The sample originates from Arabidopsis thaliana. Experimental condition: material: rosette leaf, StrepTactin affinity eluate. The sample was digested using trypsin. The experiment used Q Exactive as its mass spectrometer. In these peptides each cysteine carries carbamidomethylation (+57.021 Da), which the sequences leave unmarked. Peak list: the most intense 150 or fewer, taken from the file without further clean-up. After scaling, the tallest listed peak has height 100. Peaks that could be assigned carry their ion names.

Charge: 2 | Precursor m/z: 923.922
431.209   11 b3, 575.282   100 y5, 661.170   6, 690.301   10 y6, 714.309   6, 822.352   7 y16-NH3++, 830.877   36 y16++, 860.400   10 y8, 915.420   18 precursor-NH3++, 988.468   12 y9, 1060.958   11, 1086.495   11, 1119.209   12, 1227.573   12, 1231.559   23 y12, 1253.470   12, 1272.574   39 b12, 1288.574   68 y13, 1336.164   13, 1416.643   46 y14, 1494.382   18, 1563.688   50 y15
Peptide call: WPFQGGGEQGLDPSSER (confidence 0.99)
Modifications: none; Chemical formula: C80H115N23O28; Theoretical neutral mass: 1845.8282 Da; Explained intensity: 81%; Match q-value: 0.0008; Measured neutral mass: 1845.829 Da